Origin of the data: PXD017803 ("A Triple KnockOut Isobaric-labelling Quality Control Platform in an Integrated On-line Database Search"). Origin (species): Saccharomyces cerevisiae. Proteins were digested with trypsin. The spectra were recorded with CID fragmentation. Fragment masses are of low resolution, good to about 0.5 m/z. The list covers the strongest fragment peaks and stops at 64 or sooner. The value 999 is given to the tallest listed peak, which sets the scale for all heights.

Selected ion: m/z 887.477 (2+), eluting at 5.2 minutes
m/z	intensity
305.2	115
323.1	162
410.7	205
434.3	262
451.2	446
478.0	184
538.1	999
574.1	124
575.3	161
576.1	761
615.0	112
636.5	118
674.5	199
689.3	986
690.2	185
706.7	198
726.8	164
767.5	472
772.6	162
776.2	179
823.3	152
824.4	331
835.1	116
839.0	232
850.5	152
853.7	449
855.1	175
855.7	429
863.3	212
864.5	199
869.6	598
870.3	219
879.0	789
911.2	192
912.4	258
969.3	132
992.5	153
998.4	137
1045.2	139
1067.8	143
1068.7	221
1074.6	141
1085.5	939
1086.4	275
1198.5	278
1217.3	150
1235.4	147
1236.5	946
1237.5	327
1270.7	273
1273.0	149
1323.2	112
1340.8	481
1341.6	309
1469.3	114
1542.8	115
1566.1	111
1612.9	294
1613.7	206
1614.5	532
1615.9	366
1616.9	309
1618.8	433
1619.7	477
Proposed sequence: [iTRAQ8plex]-EAALSSSGNDSK[iTRAQ8plex]
Probability correct: 0.99
Mods: an iTRAQ 8-plex tag on the N-terminus and an iTRAQ 8-plex tag on K12
Elemental formula: C59[13C]14H124N20[15N]2O28
Monoisotopic mass: 1772.9366 Da
Matched intensity: 46%
Bonds covered: 9 of 11
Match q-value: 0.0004
Protein match: Myosin-2 (MYO2, P19524)
Location: 1502-1513
Protein's organism: Saccharomyces cerevisiae
Annotated peaks: 434.3 b1 or y1-NH3, 451.2 y1, 538.1 y2, 576.1 b3, 689.3 b4, 690.2 b4 M+1, 767.5 y4, 776.2 b5, 824.4 y5, 863.3 b6, 911.2 y6, 998.4 y7, 1085.5 y8, 1086.4 y8 M+1, 1198.5 y9, 1236.5 b10, 1237.5 b10 M+1, 1340.8 y11, 1341.6 y11 M+1